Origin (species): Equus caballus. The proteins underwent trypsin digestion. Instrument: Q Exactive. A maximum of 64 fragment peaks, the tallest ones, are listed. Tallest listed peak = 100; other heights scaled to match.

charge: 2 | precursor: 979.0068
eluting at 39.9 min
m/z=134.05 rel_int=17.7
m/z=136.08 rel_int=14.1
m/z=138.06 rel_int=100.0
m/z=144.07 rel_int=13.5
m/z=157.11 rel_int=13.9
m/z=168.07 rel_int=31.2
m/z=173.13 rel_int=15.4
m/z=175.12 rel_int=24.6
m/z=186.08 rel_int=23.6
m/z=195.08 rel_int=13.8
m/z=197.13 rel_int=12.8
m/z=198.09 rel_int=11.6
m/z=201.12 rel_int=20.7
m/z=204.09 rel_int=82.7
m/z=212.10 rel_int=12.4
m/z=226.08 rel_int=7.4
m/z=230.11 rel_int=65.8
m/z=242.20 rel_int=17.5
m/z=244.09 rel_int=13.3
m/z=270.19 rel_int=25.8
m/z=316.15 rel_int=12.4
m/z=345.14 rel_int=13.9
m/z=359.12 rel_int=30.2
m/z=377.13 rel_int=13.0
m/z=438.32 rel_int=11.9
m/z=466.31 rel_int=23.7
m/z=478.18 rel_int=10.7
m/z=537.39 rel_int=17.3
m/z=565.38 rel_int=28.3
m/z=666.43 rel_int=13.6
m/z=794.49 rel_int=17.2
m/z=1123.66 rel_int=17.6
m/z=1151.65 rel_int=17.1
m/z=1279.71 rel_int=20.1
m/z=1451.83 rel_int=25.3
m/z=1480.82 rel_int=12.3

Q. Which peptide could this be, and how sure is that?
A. RIPVVTQGSNVQSLTQDD (0.99)

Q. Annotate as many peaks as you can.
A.
ion	m/z
y1	134.05
a2	242.20
b2	270.19
internal-TQD	345.14
y3-H2O	359.12
y3	377.13
a4	438.32
b4	466.31
y4	478.18
a5	537.39
b5	565.38
b6	666.43
b7	794.49
a11	1123.66
b11	1151.65
b12	1279.71

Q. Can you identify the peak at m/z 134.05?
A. m/z 134.05 is labelled y1, which refers to the last residue (D), charge 1+.

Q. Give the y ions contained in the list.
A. y1, y3 and y4.

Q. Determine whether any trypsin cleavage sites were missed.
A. 1 missed, following R1.